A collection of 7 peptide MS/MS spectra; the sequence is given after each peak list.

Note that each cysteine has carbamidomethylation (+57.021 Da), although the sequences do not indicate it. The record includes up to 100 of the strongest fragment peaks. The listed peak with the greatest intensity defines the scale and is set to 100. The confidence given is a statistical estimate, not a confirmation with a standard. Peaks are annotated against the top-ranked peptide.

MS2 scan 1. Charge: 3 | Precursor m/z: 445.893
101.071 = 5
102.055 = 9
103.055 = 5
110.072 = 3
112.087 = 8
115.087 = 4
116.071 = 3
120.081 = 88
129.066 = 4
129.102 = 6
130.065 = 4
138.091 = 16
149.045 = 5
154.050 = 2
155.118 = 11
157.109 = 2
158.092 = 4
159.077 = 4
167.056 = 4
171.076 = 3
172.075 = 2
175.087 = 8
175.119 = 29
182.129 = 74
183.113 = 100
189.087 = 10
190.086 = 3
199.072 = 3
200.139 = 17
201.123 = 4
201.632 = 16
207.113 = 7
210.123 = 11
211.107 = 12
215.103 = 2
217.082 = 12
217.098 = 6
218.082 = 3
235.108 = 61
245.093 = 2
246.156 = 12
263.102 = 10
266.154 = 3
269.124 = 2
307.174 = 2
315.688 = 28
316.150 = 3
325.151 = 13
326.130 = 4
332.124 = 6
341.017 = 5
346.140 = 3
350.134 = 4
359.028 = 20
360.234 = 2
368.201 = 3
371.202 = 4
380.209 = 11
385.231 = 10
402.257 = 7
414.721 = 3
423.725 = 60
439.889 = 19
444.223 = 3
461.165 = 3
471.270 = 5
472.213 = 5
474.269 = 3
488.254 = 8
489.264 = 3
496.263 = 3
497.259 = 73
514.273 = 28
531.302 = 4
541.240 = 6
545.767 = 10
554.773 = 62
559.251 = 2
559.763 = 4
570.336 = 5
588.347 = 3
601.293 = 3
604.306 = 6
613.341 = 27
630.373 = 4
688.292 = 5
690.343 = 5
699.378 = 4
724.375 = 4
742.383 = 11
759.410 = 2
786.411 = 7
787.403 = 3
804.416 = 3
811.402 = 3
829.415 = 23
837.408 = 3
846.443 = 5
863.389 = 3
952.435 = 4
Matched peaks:
- 101.07: a1
- 102.06: imm(E)
- 112.09: imm(R-NH3)
- 120.08: imm(F)
- 157.11: y1-H2O
- 158.09: y1-NH3
- 175.12: y1
- 189.09: internal SE-CO
- 199.07: internal SE-H2O
- 200.14: a2
- 201.63: y3++
- 207.11: internal FS-CO
- 210.12: b2-H2O
- 211.11: b2-NH3
- 215.10: internal VD
- 217.08: internal SE
- 217.10: internal FS-H2O
- 218.08: internal SE isotope
- 235.11: internal FS
- 246.16: y2
- 263.10: internal DF
- 266.15: y4++
- 307.17: y5-NH3++
- 315.69: y5++
- 316.15: internal SEV
- 325.15: b3-H2O
- 332.12: internal DFS-H2O
- 350.13: internal DFS
- 371.20: y6-H2O++
- 380.21: y6++
- 385.23: y3-NH3
- 402.26: y3
- 414.72: y7-H2O++
- 423.73: y7++
- 439.89: precursor-H2O+++
- 488.25: y8-H2O++
- 497.26: y8++
- 514.27: y4-NH3
- 531.30: y4
- 545.77: b9++
- 554.77: y9++
- 559.25: b5-H2O
- 604.31: y10++
- 613.34: y5-NH3
- 630.37: y5
- 688.29: b6-H2O
- 742.38: y6-NH3
- 759.41: y6
- 829.42: y7-NH3
- 846.44: y7
Candidate sequences: {"QVDFSEVERAR": 0.99}
Theoretical neutral mass: 1334.6579 Da
Bonds covered: 10 of 10
Neutral mass: 1334.657 Da
Stretches of unproven order: none

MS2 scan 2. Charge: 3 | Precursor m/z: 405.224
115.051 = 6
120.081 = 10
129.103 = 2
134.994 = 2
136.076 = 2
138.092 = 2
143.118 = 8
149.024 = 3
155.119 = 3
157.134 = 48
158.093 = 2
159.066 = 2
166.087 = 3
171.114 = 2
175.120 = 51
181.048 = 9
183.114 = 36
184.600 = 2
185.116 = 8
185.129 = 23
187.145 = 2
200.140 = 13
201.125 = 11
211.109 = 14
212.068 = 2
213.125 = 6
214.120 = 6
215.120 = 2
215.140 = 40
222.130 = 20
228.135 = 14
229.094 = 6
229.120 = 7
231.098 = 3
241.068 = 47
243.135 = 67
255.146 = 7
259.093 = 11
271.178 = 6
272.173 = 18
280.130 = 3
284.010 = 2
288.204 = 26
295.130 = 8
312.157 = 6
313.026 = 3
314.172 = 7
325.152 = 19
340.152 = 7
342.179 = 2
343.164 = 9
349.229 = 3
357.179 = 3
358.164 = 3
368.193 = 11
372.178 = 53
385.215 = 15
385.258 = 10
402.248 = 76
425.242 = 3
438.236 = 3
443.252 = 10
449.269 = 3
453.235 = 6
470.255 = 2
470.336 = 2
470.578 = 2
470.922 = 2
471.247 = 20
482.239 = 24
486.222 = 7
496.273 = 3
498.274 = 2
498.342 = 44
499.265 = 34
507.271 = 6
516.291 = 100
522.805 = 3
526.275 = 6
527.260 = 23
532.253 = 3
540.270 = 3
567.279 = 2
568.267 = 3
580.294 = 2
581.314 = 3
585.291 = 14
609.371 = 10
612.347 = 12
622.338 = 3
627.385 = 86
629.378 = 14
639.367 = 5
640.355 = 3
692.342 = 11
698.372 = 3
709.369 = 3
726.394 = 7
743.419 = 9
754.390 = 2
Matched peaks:
- 158.09: y1-NH3
- 175.12: y1
- 200.14: internal NL-CO
- 201.13: internal EV-CO
- 211.11: internal EV-H2O
- 214.12: internal VN
- 215.14: a2
- 228.14: internal NL
- 229.09: internal NN
- 229.12: internal EV
- 231.10: internal EE-CO
- 243.14: b2
- 259.09: internal EE
- 271.18: y2-NH3
- 288.20: y2
- 325.15: internal EVN-H2O
- 340.15: internal EEV-H2O
- 342.18: internal NLN
- 343.16: internal EVN
- 358.16: internal EEV
- 372.18: b3
- 402.25: y3
- 443.25: a4
- 453.24: b4-H2O
- 471.25: b4
- 499.27: y4-NH3
- 516.29: y4
- 567.28: b5-H2O
- 568.27: b5-NH3
- 585.29: b5
- 612.35: y5-NH3
- 629.38: y5
- 698.37: b6
- 726.39: y6-NH3
- 743.42: y6
Candidate sequences: {"LEEVNLNNIR": 0.99}
Theoretical neutral mass: 1212.6463 Da
Bonds covered: 8 of 9
Neutral mass: 1212.650 Da
Stretches of unproven order: L1-E2

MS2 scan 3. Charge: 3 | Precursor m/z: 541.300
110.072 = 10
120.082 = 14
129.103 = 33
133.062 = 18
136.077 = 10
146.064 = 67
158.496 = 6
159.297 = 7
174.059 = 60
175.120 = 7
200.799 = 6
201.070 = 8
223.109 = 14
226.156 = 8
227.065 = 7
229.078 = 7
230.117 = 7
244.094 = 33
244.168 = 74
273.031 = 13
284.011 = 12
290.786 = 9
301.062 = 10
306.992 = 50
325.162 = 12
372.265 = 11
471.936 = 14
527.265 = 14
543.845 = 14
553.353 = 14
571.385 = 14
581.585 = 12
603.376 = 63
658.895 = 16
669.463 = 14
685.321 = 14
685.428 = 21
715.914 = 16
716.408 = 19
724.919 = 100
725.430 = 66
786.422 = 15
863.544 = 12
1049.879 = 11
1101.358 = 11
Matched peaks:
- 110.07: imm(H)
- 129.10: y1-H2O
- 146.06: a1
- 174.06: b1
- 226.16: y2-H2O
- 230.12: internal QT
- 244.09: internal DQ
- 244.17: y2
- 372.27: y3
- 603.38: y11++
- 658.90: y12-NH3++
- 669.46: y6
- 715.91: y13-H2O++
- 716.41: y13-NH3++
- 724.92: y13++
- 863.54: y8
Candidate sequences: {"[Acetyl]-MDQTQLGHLALKPK": 0.90}
Theoretical neutral mass: 1620.8658 Da
Bonds covered: 6 of 13
Neutral mass: 1620.878 Da
Stretches of unproven order: D2-Q3, T4-L6, G7-H8, L9-L11, P13-K14

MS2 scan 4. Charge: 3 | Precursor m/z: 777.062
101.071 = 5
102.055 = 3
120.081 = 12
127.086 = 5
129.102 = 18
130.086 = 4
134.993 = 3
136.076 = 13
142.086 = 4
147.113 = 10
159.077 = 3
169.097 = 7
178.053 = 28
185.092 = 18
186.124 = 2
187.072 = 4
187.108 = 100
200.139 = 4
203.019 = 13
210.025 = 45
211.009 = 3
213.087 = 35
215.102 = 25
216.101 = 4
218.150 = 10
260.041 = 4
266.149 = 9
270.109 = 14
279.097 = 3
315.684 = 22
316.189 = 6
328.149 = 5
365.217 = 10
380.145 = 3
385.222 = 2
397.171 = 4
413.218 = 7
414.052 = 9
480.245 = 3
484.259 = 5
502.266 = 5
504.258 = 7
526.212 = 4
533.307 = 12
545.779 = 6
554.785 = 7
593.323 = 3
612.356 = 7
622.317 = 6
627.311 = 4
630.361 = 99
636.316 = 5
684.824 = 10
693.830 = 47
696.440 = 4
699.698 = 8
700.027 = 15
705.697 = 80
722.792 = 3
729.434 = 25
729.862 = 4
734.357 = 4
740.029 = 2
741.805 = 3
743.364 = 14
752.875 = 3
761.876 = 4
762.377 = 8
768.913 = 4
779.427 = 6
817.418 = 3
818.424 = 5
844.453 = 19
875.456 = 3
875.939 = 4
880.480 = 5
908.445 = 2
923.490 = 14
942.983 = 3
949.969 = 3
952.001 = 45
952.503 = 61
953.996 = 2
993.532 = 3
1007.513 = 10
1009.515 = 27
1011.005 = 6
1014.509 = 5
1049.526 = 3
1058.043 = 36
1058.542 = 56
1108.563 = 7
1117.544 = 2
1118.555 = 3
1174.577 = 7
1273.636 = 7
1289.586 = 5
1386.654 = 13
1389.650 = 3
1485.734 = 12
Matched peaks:
- 102.06: imm(E)
- 120.08: imm(F)
- 129.10: y1-H2O
- 130.09: y1-NH3
- 136.08: imm(Y)
- 147.11: y1
- 169.10: internal PA
- 185.09: internal PD-CO
- 187.11: a2
- 200.14: y2-H2O
- 213.09: internal PD
- 215.10: b2
- 218.15: y2
- 266.15: internal PPA
- 270.11: internal PDG
- 279.10: internal YD
- 315.68: y6++
- 365.22: y3
- 380.15: internal TYD
- 413.22: internal PPAF
- 480.25: internal PDGPL
- 484.26: internal PPAFA
- 504.26: y9++
- 533.31: y5
- 545.78: y10-H2O++
- 554.79: y10++
- 630.36: y6
- 705.70: y19+++
- 729.43: y7
- 734.36: b13-H2O++
- 743.36: b13++
- 752.88: y13-H2O++
- 761.88: y13++
- 818.42: y14++
- 844.45: y8
- 923.49: y16++
- 942.98: y17-H2O++
- 952.00: y17++
- 952.50: y17++ isotope
- 1007.51: y9
- 1009.52: y18++
- 1049.53: y19-NH3++
- 1058.04: y19++
- 1058.54: y19++ isotope
- 1108.56: y10
- 1485.73: b13
Candidate sequences: {"DVPDGPLLREETYDVPPAFAK": 0.99}
Theoretical neutral mass: 2328.1638 Da
Bonds covered: 15 of 20
Neutral mass: 2328.164 Da
Stretches of unproven order: D1-V2, P6-L7, R9-E11, P17-A18

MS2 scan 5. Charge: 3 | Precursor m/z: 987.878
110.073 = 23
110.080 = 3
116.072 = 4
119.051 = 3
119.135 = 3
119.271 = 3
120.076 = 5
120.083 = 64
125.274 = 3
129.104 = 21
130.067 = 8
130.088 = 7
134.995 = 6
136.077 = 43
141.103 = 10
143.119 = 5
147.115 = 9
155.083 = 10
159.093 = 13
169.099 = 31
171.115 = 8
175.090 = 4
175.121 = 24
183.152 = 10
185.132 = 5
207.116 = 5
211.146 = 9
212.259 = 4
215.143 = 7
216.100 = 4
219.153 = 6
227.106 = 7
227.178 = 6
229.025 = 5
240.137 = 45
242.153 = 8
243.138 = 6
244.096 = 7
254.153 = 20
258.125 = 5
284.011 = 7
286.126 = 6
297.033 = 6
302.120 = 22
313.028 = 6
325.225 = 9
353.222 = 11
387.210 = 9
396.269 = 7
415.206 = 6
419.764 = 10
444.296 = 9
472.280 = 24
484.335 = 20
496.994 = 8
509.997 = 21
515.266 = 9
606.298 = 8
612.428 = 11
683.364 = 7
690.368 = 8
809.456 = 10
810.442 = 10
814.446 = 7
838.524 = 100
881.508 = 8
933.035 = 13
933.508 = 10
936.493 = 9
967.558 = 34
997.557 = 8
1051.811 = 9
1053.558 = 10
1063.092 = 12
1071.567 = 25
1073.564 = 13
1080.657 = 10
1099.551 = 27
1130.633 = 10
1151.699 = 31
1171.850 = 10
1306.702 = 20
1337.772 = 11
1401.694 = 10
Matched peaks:
- 120.08: imm(F)
- 159.09: imm(W)
- 175.12: y1
- 242.15: internal ALG
- 254.15: a3
- 286.13: internal PMG
- 419.76: y7++
- 484.34: y4
- 612.43: y5
- 838.52: y7
- 967.56: y8
- 1080.66: y9
- 1151.70: y10
- 1337.77: y11
Candidate sequences: {"[Acetyl]-APALGGSFAGLEPMGLLWALEPEKPLVR": 0.90}
Theoretical neutral mass: 2960.5834 Da
Bonds covered: 8 of 27
Neutral mass: 2960.612 Da
Stretches of unproven order: A1-L17, P22-E23, P25-V27

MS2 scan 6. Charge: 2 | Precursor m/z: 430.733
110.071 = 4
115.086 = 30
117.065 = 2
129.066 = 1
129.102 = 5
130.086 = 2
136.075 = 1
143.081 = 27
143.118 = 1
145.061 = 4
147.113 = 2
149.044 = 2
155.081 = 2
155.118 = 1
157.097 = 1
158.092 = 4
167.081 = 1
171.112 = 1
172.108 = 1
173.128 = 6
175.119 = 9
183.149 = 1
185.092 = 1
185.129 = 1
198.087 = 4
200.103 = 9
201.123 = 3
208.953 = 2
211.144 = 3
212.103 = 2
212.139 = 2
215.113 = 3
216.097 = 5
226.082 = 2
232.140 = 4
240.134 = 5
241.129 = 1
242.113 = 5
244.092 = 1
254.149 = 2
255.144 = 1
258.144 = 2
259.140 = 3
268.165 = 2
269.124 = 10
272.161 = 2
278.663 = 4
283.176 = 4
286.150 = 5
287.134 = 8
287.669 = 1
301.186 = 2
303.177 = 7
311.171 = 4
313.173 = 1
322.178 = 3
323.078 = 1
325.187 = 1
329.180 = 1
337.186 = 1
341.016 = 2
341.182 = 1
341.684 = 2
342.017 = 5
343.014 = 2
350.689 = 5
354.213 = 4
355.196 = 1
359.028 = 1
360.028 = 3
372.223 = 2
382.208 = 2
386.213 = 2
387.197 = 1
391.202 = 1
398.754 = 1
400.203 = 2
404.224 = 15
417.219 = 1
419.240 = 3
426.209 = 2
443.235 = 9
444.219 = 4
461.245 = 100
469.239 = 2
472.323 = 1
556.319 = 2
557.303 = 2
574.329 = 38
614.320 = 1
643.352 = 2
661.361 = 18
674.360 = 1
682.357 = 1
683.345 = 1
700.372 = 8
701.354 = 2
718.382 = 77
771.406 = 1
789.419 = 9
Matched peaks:
- 115.09: a2
- 117.07: internal GS-CO
- 129.07: internal AG
- 143.08: b2
- 143.12: internal LG-CO
- 145.06: internal GS
- 158.09: y1-NH3
- 171.11: internal LG
- 172.11: a3
- 173.13: internal SL-CO
- 175.12: y1
- 198.09: internal AGS-H2O
- 200.10: b3
- 201.12: internal SL
- 215.11: y2-NH3
- 216.10: internal AGS
- 232.14: y2
- 240.13: internal GSL-H2O
- 254.15: internal LGT-H2O
- 258.14: internal GSL
- 259.14: a4
- 269.12: b4-H2O
- 272.16: internal LGT
- 278.66: y6-H2O++
- 286.15: y3-NH3
- 287.13: b4
- 287.67: y6++
- 303.18: y3
- 322.18: y7-H2O++
- 329.18: internal AGSL
- 350.69: y8-H2O++
- 382.21: b5-H2O
- 386.21: y4-H2O
- 387.20: y4-NH3
- 404.22: y4
- 443.24: y5-H2O
- 444.22: y5-NH3
- 461.25: y5
- 556.32: y6-H2O
- 557.30: y6-NH3
- 574.33: y6
- 643.35: y7-H2O
- 661.36: y7
- 700.37: y8-H2O
- 701.35: y8-NH3
- 718.38: y8
- 771.41: y9-H2O
- 789.42: y9
Candidate sequences: {"AAGSLGTAGR": 0.99}
Theoretical neutral mass: 859.4512 Da
Bonds covered: 9 of 9
Neutral mass: 859.451 Da
Stretches of unproven order: none

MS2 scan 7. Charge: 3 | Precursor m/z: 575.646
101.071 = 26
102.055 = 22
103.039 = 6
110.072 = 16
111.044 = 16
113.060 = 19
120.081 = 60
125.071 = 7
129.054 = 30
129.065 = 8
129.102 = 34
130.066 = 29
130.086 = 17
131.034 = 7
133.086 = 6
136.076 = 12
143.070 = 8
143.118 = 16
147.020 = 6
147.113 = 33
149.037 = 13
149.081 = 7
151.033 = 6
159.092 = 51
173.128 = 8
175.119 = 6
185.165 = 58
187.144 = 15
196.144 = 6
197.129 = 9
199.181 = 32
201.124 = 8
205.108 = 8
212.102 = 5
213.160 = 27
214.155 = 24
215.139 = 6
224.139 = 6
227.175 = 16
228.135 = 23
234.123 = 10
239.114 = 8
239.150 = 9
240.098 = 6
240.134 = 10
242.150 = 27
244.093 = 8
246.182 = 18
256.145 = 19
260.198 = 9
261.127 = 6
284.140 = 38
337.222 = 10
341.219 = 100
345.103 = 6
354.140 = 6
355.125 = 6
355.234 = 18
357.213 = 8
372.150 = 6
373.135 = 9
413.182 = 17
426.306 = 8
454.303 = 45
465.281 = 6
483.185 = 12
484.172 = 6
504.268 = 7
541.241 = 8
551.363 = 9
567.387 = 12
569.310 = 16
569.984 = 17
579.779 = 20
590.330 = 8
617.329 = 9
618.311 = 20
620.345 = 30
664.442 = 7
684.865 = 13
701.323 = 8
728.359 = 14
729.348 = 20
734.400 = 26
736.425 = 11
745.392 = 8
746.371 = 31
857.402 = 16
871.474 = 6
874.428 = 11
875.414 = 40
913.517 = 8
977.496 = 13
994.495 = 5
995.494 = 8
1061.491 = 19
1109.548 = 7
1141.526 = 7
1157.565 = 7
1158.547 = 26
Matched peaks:
- 101.07: imm(Q)
- 102.06: imm(E)
- 129.10: y1-H2O
- 130.09: y1-NH3
- 147.11: y1
- 159.09: imm(W)
- 185.17: a2
- 213.16: b2
- 246.18: y2
- 341.22: b3
- 354.14: internal EQN-H2O
- 355.13: internal NEQ[Deamidated]-H2O
- 355.23: internal QIL
- 357.21: y3-H2O
- 372.15: internal EQN
- 373.14: internal NEQ[Deamidated]
- 413.18: internal PWE
- 426.31: a4
- 454.30: b4
- 504.27: y4
- 541.24: internal PWEQ
- 567.39: b5
- 579.78: y9++
- 618.31: y5
- 664.44: b6
- 728.36: y6-H2O
- 729.35: y6-NH3
- 746.37: y6
- 857.40: y7-H2O
- 875.41: y7
- 1061.49: y8
- 1141.53: y9-NH3
- 1158.55: y9
Candidate sequences: {"IVQILPWEQNEQ[Deamidated]VK": 0.90, "IVQILPWEQN[Deamidated]EQVK": 0.05}
Theoretical neutral mass: 1723.9145 Da
Bonds covered: 11 of 13
Neutral mass: 1723.916 Da
Stretches of unproven order: I1-V2, E11-Q12

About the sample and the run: Sampled organism(s): Homo sapiens. The sample was digested using trypsin. Fragmentation was done with HCD.